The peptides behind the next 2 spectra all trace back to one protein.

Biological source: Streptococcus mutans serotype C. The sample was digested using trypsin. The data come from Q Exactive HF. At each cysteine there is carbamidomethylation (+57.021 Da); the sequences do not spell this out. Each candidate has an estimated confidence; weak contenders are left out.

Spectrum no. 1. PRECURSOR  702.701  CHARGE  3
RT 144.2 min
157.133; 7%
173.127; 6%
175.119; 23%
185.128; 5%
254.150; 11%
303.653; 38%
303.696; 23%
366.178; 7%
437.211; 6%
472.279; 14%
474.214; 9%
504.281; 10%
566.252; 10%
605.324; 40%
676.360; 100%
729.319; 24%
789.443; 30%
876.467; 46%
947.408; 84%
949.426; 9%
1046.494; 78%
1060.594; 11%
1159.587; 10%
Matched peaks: 175.119 y1, 504.281 y4, 605.324 y5, 676.360 y6, 789.443 y7, 876.467 y8, 1060.594 y10, 366.178 b3, 437.211 b4, 566.252 b5, 729.319 b6, 947.408 b8, 474.214 b8^2, 1046.494 b9, 1159.587 b10, 157.133 int(LA-CO), 185.128 int(LA)
First choice: DLHAEYFAVLASIATSIER
Confidence: 99%
Could also be: none

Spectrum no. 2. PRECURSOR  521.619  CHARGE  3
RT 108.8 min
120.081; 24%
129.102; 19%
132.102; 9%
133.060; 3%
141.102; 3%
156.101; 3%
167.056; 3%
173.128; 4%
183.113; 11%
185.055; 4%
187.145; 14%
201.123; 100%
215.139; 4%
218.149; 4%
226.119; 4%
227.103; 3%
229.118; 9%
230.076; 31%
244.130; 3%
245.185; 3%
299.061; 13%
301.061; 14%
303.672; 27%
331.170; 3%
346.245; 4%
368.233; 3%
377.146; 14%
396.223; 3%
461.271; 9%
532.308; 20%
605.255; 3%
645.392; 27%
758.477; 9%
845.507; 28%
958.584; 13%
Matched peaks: 218.149 y2, 346.245 y3, 461.271 y4, 532.308 y5, 645.392 y6, 758.477 y7, 845.507 y8, 958.584 y9, 229.118 b2, 605.255 b5, 129.102 y1-H2O, 201.123 a2, 230.076 int(DN), 244.130 int(DK), 377.146 int(DNF), 120.081 imm F
First choice: DLDNFLSIIADKAK
Confidence: 99%
Could also be: none

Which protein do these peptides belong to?
Adenylosuccinate lyase (purB, P72478).

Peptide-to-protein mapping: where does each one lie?
DLDNFLSIIADKAK (116-129), DLHAEYFAVLASIATSIER (217-235).

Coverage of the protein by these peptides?
8% (33 of 432 residues).